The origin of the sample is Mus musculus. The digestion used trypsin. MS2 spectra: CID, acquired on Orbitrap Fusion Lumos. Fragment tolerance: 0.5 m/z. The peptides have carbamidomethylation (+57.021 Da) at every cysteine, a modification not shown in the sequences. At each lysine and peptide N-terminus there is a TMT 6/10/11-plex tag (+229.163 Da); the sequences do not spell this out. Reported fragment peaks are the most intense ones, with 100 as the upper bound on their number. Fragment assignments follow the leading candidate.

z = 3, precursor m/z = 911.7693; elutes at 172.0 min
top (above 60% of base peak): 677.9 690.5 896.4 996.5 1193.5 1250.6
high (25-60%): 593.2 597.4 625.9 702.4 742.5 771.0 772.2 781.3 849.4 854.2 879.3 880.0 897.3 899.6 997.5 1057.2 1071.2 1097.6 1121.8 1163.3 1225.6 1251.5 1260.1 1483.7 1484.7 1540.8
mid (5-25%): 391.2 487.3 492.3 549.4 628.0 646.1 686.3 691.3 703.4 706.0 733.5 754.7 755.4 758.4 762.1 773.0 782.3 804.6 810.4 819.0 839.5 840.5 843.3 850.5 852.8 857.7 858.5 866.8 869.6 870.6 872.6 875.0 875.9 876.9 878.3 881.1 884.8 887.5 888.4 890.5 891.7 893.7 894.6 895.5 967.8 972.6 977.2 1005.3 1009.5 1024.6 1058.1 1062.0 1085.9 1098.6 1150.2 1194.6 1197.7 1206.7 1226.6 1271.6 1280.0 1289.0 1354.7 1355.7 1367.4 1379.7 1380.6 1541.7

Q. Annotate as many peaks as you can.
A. y3 (391.2); y4 (492.3); y5 (593.2); y7 (781.3); y8 (896.4); y9 (1009.5); y11 (1193.5); y11^2 (597.4); y12 (1250.6); y12^2 (625.9); y13 (1379.7); y13^2 (690.5); y15^2 (819.0); y16^2 (869.6); b3 (487.3); b5 (702.4); b6 (849.4); b7 (996.5); b8 (1097.6); b9 (1225.6); b10 (1354.7); b11 (1483.7); b11^2 (742.5); b12 (1540.8); b12^2 (771.0); b16^2 (977.2); b18^2 (1071.2); b19^2 (1121.8); b22^2 (1280.0); y8-H2O (878.3); b11-H2O^2 (733.5); b18-H2O^2 (1062.0); b20-H2O^2 (1163.3); b21-H2O^2 (1206.7); b5 isotope (703.4); y7 isotope (782.3); b6 isotope (850.5); y8 isotope (897.3); b7 isotope (997.5); b8 isotope (1098.6); y11 isotope (1194.6); b9 isotope (1226.6); y12 isotope (1251.5); b10 isotope (1355.7); y13 isotope (1380.6); b11 isotope (1484.7); b12 isotope (1541.7)

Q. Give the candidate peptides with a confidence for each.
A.
- SVASQFFTQEEGPSIDGMTTSER (prob. 99%)

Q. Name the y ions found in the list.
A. y3, y4, y5, y7, y8, y9, y11, y12, y13, y15 and y16.

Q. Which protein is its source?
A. Symplekin (Sympk, Q80X82), residues 13 to 35.

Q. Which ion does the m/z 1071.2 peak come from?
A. Peak at m/z 1071.2, assigned b18^2: the first 18 residues (SVASQFFTQEEGPSIDGM), charge 2+.

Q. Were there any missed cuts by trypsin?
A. None.